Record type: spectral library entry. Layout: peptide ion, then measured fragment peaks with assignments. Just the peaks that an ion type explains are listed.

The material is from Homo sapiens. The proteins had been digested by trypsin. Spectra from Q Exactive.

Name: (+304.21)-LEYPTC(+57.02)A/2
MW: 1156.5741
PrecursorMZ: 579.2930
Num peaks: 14
133.043 38 immonium C(cam)
136.076 34 immonium Y
232.075 24 y2-18
250.085 50 y2
305.209 13 tag ion
351.133 5 y3
390.298 10 a1
418.294 48 b1
448.184 11 y4
519.338 13 a2
547.336 100 b2
682.403 24 a3
710.399 51 b3
890.488 8 b5-18
Match confidence: good, 95%

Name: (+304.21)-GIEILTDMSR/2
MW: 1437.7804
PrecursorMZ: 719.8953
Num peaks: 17
102.055 27 immonium E
104.053 18 immonium M
158.092 26 y1-17
175.119 94 y1
245.125 18 y2-17
262.151 35 y2
362.232 73 b1
393.192 100 y3
447.321 20 a2
475.317 27 b2
604.359 46 b3
609.266 13 y5
717.440 26 b4
722.345 19 y6
835.434 22 y7
964.475 23 y8
1046.604 18 b7
Match confidence: firm, 99%

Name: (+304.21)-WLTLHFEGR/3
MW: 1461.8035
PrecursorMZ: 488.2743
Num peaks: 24
110.072 100 immonium H
112.087 3 immonium R-17
158.093 10 y1-17
159.092 36 immonium W
175.119 18 y1
215.115 6 y2-17
232.140 27 y2
249.124 4 internal FE-28
251.150 5 internal LH
257.141 8 internal HF-28
277.118 4 internal FE
285.134 11 internal HF
323.158 13 y5^2
361.183 11 y3
463.293 12 a1
491.288 31 b1
508.252 41 y4
576.380 4 a2
604.372 15 b2
645.310 28 y5
687.407 16 b3-18
705.421 7 b3
758.397 8 y6
859.448 5 y7
Match confidence: firm, 99%

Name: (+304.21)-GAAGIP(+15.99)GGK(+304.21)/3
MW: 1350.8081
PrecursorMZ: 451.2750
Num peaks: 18
143.082 27 internal AA
171.076 18 internal P(+15.99)G
228.098 5 internal P(+15.99)GG
305.210 9 tag ion
339.706 38 y4^2
362.231 22 b1
405.273 14 a2
433.268 36 b2
476.311 7 a3
504.305 34 b3
508.336 21 y2
533.332 6 a4
561.327 100 b4
565.358 38 y3
646.416 12 a5
674.411 9 b5
676.409 3 p^2
678.406 25 y4
Match confidence: good, 90%

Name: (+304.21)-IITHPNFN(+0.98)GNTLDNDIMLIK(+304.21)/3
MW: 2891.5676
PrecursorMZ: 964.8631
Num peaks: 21
110.072 42 immonium H
305.209 39 tag ion
376.246 19 b4-18^2
390.300 15 a1
418.293 100 b1
451.315 85 y1
474.199 9 internal PNFN(+0.98)
490.794 17 b6^2
531.377 41 b2
564.401 29 y2
614.415 27 b3-18
621.840 9 b8^2
632.427 32 b3
677.484 17 y3
741.490 22 a4
748.888 8 b11-18^2
751.474 14 b4-18
769.484 38 b4
808.521 16 y4
977.981 10 b15-17^2
986.493 10 b15^2
Match confidence: good, 95%